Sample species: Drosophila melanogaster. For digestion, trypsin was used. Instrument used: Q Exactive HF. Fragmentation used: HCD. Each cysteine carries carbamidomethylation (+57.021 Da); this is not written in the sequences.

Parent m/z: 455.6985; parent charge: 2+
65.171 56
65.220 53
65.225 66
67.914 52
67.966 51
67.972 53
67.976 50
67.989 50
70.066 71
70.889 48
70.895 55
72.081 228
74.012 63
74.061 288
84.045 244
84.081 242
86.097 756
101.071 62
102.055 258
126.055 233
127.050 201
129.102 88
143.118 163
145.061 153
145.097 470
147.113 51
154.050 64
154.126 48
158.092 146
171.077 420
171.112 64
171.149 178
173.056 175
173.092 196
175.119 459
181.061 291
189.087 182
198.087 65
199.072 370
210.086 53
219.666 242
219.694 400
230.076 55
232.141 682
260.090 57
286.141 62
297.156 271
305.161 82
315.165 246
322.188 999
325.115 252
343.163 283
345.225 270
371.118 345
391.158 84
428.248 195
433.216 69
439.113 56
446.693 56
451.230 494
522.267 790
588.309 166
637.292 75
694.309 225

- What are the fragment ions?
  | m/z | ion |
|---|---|
| 84.05 | immonium E-H2O |
| 102.06 | a1+ |
| 158.09 | y1-NH3+ |
| 175.12 | y1+ |
| 189.09 | a2+ |
| 199.07 | b2-H2O+ |
| 260.09 | int. SGD |
| 305.16 | y2-NH3+ |
| 322.19 | y2+ |
| 371.12 | b4-H2O+ |
| 433.22 | y3-H2O+ |
| 446.69 | prec-H2O++ |
| 451.23 | y3+ |
| 522.27 | y4+ |
| 637.29 | y5+ |
| 694.31 | y6+ |

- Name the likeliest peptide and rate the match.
  ESGDAEFR (confident)

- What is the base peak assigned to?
  The annotation at m/z 322.188 is y2+, which stands for the last 2 residues (FR), charge 1+.

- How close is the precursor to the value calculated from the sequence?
  -0.4 ppm, based on a calculated m/z of 455.6987.

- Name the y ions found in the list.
  y1, y2, y3, y4, y5 and y6.

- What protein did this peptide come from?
  Protein Obscurin (Obsc, A8DYP0), residues 79 to 86.